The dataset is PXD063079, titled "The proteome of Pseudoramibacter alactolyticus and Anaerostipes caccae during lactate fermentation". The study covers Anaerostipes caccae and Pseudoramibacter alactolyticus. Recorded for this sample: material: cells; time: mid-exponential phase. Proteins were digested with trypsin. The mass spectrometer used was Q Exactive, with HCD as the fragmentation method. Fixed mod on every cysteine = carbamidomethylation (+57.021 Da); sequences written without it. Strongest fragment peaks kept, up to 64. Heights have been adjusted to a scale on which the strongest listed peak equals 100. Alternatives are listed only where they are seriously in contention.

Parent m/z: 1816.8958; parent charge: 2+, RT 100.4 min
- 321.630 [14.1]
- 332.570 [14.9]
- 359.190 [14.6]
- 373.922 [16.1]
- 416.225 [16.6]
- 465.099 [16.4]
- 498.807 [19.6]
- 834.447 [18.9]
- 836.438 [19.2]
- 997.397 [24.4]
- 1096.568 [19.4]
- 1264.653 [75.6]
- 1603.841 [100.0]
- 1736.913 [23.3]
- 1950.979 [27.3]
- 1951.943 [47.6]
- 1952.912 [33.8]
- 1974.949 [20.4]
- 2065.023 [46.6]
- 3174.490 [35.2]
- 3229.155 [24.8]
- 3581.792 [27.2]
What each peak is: 359.19 b4 | 416.23 y4 | 834.45 y8 | 1096.57 y10 | 1264.65 y12 | 1603.84 y15 | 1950.98 y18
Best match: GSTIVPLYDDMFDILSEMPELPAYVGFITGPSR isolated at M+2 (tentative)